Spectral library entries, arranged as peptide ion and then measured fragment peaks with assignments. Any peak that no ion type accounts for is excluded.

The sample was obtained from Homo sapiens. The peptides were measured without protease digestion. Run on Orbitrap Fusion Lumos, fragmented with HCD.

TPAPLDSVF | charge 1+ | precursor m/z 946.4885
(326.171,100) internal PLD,
(494.261,56) internal PAPLD,
(677.350,44) y6,
(413.203,42) internal PLDS,
(270.145,24) b3,
(595.308,23) b6,
(512.271,23) internal PLDSV,
(199.108,18) b2,
(664.330,17) b7-H2O,
(171.113,16) a2,
(379.233,15) internal PAPL,
(763.398,15) b8-H2O,
(397.208,15) internal APLD,
(284.124,13) internal DSV-H2O,
(367.198,12) b4,
(480.281,12) b5,
(120.081,11) imm. F,
(452.287,9) a5,
(682.339,9) b7,
(781.407,8) b8,
(659.341,8) y6-H2O,
(266.150,7) internal PAP,
(753.413,7) a8,
(748.385,6) y7,
(577.301,6) b6-H2O,
(845.440,6) y8,
(462.270,5) b5-H2O,
(302.135,4) internal DSV,
(282.181,3) internal APL
Confidence: almost certain

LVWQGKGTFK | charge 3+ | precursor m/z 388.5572
(129.102,100) y1-H2O,
(120.081,49) imm. F,
(159.092,49) imm. W,
(185.165,45) a2,
(637.367,43) y6,
(748.400,34) y7-NH3,
(147.113,21) y1,
(765.427,19) y7,
(476.256,14) y8²⁺,
(130.086,14) y1-NH3,
(452.250,14) y4,
(467.743,12) y8-NH3²⁺,
(371.245,10) a3,
(747.416,9) y7-H2O,
(294.182,8) y2
Confidence: almost certain

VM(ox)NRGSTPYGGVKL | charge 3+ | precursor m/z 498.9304
(762.357,100) b7,
(733.425,82) y7,
(473.308,73) y5,
(636.373,70) y6,
(367.216,68) y7²⁺,
(698.356,63) y13²⁺,
(260.197,61) y2,
(136.076,34) imm. Y,
(233.128,31) internal PY-CO,
(474.234,28) internal PYGGV,
(744.346,27) b7-H2O,
(661.309,21) b6,
(624.839,21) y12²⁺,
(1136.513,18) b11,
(372.676,17) b7-H2O²⁺,
(322.152,16) b6-H2O²⁺,
(261.124,14) internal PY,
(132.102,14) y1,
(375.166,14) internal PYGG,
(666.354,14) y13-CH4SO²⁺,
(1072.518,13) b11-CH4SO,
(602.330,12) internal PYGGVK,
(643.293,10) b6-H2O,
(318.145,10) internal PYG,
(228.170,10) internal VK,
(633.315,8) a6,
(421.203,8) b8-H2O²⁺,
(416.286,8) y4
Confidence: almost certain

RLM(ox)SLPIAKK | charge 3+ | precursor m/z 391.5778
(504.260,100) b4,
(556.382,84) y5,
(129.102,51) y1-H2O,
(476.265,37) a4,
(200.139,31) internal AK,
(346.245,29) y3,
(486.249,28) b4-H2O,
(209.118,27) b3²⁺,
(417.228,26) b3,
(183.149,24) internal LP-CO,
(617.345,21) b5,
(589.349,21) a5,
(282.181,19) internal PIA,
(278.695,19) y5²⁺,
(275.208,16) y2,
(459.329,15) y4,
(211.144,15) internal LP,
(440.262,13) b4-CH4SO,
(270.193,13) b2,
(410.276,12) internal PIAK,
(147.113,10) y1,
(553.346,8) b5-CH4SO,
(243.628,8) b4-H2O²⁺,
(130.086,6) y1-NH3,
(252.632,5) b4²⁺,
(257.198,4) y2-H2O,
(328.235,3) y3-H2O
Confidence: almost certain